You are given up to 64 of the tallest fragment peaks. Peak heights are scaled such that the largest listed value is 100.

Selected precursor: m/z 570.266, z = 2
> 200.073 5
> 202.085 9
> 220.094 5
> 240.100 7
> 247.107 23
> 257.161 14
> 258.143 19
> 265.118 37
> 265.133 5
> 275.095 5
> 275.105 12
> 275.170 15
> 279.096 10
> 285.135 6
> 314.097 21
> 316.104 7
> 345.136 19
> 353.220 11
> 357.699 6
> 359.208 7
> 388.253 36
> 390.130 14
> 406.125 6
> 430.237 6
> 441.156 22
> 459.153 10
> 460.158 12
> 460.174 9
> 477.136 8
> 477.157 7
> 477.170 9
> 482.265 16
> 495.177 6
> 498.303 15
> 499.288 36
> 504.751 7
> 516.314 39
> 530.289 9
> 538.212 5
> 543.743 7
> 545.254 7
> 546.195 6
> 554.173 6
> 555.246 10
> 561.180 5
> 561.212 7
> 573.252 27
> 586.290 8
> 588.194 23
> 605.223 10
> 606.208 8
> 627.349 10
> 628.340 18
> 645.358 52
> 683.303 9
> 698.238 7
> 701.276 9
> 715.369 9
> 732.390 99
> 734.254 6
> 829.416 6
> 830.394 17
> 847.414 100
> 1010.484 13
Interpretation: EYDSEQLQK [0.99]
Elemental formula: C48H74N12O20
Theoretical neutral mass: 1138.5142 Da
Matched intensity: 61%
Bonds covered: 7 of 8
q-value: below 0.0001
Source protein: Uncharacterized protein C589.06c (SPAC589.06c, Q9HDZ8)
Location: 87-95
Species: Schizosaccharomyces pombe
Measured neutral mass: 1138.517 Da
Peak labels: 275.17 (y(2)+ +QK) | 388.25 (y(3)+ +L) | 516.31 (y(4)+ +Q) | 645.36 (y(5)+ +E) | 732.39 (y(6)+ +S) | 847.41 (y(7)+ +D) | 1010.48 (y(8)+ +Y) | 495.18 (b(4)+) | 257.16 (y(2)-H2O+) | 258.14 (y(2)-NH3+) | 498.30 (y(4)-H2O+) | 499.29 (y(4)-NH3+) | 627.35 (y(5)-H2O+) | 628.34 (y(5)-NH3+) | 715.37 (y(6)-NH3+) | 357.70 (y(6)-H2O++) | 829.42 (y(7)-H2O+) | 830.39 (y(7)-NH3+) | 275.11 (b(2)-H2O+) | 390.13 (b(3)-H2O+) | 477.16 (b(4)-H2O+) | 606.21 (b(5)-H2O+) | 734.25 (b(6)-H2O+) | 265.12 (a(2)+) | 279.10 (int YD)

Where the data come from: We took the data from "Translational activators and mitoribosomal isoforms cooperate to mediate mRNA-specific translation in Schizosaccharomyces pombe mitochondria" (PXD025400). The sample was prepared from Schizosaccharomyces pombe 927. Peptides were produced with trypsin as the protease. Recorded on timsTOF Pro.